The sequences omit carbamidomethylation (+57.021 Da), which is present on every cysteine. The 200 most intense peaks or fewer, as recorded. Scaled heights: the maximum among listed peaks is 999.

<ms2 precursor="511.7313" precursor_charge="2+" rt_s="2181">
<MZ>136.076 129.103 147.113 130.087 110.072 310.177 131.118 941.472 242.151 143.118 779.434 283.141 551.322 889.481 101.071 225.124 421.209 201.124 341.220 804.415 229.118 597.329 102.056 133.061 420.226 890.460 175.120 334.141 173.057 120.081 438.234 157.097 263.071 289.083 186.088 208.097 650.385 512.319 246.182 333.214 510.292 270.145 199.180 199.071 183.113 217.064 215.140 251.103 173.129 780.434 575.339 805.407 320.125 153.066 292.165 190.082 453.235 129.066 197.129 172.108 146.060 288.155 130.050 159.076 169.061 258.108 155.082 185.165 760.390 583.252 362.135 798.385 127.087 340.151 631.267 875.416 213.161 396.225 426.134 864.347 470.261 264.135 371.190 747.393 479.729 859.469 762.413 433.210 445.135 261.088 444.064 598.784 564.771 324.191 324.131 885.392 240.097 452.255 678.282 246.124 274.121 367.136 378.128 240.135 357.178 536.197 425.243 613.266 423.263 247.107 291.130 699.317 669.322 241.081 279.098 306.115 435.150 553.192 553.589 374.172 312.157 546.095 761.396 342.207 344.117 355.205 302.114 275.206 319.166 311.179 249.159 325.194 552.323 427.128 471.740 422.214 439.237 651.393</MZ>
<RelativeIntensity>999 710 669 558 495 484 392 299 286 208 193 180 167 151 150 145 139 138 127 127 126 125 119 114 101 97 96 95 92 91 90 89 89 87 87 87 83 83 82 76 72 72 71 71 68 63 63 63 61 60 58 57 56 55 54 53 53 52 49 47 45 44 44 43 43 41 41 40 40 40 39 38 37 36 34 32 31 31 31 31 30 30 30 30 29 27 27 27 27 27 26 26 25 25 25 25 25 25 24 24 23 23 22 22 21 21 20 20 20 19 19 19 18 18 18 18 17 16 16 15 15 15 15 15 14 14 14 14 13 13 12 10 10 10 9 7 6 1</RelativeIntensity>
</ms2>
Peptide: M(ox)DYSSLYK (secure)
PTMs: oxidation on M1
Formula: C45H67N9O16S
Precursor mass error: +5.3 ppm
Matched intensity: 35%
Bonds covered: 6 of 7
Measured neutral mass: 1021.448 Da
What each peak is: y1-H2O+ (129.10); y1-NH3+ (130.09); Y immonium (136.08); y1+ (147.11); b2-CH4SO+ (199.07); b2+ (263.07); SSL-H2O internal (270.15); SSL internal (288.16); y2-H2O+ (292.17); y2+ (310.18); y2+ 13C (311.18); b3-CH4SO+ (362.14); y3+ (423.26); b3+ (426.13); precursor-CH4SO++ (479.73); b5-CH4SO+ (536.20); y5+ (597.33); y6+ (760.39); y6+ 13C (761.40); y7+ (875.42)
Probably co-isolated: LQEVLQYK/2 at m/z 510.79, with b2+ (242.15); y3+ (438.23); b4+ (470.26); y4+ (551.32); y5+ (650.39); y6+ (779.43)

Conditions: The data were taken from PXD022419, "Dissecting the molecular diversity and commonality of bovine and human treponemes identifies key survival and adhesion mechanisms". The sample: material: cell pellet. The digest was prepared with trypsin. The measurements were made on Q Exactive.